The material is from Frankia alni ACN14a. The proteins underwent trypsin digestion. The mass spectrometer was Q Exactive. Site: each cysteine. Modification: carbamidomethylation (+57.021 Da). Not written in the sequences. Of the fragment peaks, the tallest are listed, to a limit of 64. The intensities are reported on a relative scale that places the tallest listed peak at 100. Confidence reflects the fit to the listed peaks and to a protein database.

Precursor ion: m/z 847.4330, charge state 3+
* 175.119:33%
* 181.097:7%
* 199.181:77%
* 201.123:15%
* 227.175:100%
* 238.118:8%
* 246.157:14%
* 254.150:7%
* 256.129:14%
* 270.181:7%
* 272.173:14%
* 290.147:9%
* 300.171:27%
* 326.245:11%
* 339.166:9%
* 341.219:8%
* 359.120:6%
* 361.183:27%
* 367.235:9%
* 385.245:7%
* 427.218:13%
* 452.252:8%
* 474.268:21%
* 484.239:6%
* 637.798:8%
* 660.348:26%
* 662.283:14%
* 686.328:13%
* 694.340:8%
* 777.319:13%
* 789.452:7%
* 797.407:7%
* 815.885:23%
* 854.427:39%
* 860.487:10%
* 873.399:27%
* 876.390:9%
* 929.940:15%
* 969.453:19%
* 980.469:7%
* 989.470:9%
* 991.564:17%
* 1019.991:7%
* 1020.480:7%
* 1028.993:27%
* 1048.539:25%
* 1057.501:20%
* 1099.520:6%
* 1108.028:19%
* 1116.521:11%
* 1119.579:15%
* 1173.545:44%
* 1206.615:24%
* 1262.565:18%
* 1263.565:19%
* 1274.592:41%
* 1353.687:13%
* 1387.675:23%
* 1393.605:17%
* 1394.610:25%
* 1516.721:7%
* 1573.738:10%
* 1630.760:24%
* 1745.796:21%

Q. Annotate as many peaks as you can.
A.
y1: 175.119
y2: 290.147
y3: 361.183
y3^2: 181.097
y4: 474.268
y5: 660.348
y6: 797.407
y7: 854.427
y8: 969.453
y9: 1116.521
y10: 1173.545
y11: 1274.592
y11^2: 637.798
y12: 1387.675
y12^2: 694.340
y13: 1516.721
y14: 1573.738
y15: 1630.760
y15^2: 815.885
y16: 1745.796
y16^2: 873.399
y17^2: 929.940
y18^2: 980.469
y19^2: 1028.993
y20^2: 1057.501
y21^2: 1108.028
b2: 227.175
b3: 326.245
y19-H2O^2: 1019.991
y19-NH3^2: 1020.480
y21-NH3^2: 1099.520
a2: 199.181
internal VT: 201.123
internal TGP-H2O: 238.118
internal TGP: 256.129
internal WL: 300.171
internal DGGE: 359.120
internal PTLD: 427.218
internal PTLDG: 484.239

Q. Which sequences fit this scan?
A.
1. LLVTGPTLDGGELTGFDGHWLADR	99%

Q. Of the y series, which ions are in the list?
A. y1, y2, y3, y4, y5, y6, y7, y8, y9, y10, y11, y12, y13, y14, y15, y16, y17, y18, y19, y20 and y21.

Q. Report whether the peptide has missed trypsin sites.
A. The peptide contains none.

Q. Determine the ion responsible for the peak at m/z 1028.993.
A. The ion observed at m/z 1028.993 is y19^2. It represents the last 19 residues (PTLDGGELTGFDGHWLADR), charge 2+.